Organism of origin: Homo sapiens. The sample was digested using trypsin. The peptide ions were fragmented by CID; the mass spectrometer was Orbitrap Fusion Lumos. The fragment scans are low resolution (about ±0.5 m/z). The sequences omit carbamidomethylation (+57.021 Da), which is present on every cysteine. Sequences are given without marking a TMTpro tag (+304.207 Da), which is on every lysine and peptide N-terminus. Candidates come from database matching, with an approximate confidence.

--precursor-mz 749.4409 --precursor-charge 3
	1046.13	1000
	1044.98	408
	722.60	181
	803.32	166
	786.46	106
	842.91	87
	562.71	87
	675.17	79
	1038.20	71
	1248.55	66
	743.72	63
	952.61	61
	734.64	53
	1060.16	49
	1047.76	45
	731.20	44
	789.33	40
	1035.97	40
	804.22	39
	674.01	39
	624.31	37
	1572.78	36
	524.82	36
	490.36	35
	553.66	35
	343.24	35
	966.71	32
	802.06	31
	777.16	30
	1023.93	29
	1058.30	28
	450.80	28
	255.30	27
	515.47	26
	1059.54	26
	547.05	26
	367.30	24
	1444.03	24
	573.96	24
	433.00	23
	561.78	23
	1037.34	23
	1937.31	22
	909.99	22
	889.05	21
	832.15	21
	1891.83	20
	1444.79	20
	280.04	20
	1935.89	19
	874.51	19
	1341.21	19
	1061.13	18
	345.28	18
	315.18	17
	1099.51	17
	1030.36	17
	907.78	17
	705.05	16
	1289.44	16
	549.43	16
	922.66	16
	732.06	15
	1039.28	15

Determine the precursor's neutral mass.
Taking the proton mass 1.00728 off the m/z and then multiplying by 3 gives 2245.301 Da.

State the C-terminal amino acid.
Arginine, written R.

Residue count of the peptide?
15 residues long.

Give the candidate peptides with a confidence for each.
QELQPVTVQSGKPAR
Reliability: secure
Runners-up: none

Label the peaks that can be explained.
343.24 (y3), 515.47 (y7-H2O^2), 562.71 (y13^3), 573.96 (y8^2), 624.31 (y9^2), 674.01 (y10^2), 722.60 (y11^2), 743.72 (precursor-H2O^3), 786.46 (y12^2 or b4-NH3), 803.32 (b4), 804.22 (b4 iso1), 842.91 (y13^2), 952.61 (b12^2), 1047.76 (y7), 1444.03 (y11)

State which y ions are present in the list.
y3, y7, y8, y9, y10, y11 and y13.